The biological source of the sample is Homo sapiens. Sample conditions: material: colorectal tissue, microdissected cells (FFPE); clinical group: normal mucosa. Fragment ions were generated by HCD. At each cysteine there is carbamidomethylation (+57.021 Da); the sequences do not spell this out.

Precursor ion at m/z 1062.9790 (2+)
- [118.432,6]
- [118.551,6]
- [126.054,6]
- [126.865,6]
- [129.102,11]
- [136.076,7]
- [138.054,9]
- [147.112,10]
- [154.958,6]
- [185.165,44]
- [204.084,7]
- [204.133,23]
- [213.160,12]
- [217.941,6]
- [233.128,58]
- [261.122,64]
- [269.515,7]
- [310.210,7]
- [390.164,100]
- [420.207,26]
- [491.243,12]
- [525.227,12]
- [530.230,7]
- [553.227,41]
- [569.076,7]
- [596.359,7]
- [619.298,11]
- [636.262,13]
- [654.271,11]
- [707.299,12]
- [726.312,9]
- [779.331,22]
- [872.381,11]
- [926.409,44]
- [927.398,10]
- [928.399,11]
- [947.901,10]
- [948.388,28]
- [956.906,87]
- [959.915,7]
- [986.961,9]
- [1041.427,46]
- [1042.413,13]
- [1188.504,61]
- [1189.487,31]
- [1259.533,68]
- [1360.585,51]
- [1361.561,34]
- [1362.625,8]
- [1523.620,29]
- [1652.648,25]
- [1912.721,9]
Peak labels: 147.11 = y1, 204.13 = y2, 420.21 = y4, 491.24 = y5, 619.30 = y6, 779.33 = y7, 926.41 = y8, 1041.43 = y9, 1188.50 = y10, 1259.53 = y11, 1360.59 = y12, 1523.62 = y13, 956.91 = y16²⁺, 213.16 = b2, 310.21 = b3, 129.10 = y1-H2O, 947.90 = y16-H2O²⁺, 948.39 = y16-NH3²⁺, 185.17 = a2, 233.13 = PY-CO internal, 261.12 = PY internal, 390.16 = PYE internal, 553.23 = PYEY internal, 654.27 = PYEYT internal, 136.08 = imm Y
Rank 1: VLPYEYTAFDFCQASEGK
P(correct): 0.99
Formula: C97H137N21O31S
Mass error: -3.6 ppm
Protein match: Transmembrane 9 superfamily member 2 (TM9SF2, Q99805)
Location: 73-90
Residues whose order the peaks leave open: V1-L2, Y4-E5, S15-E16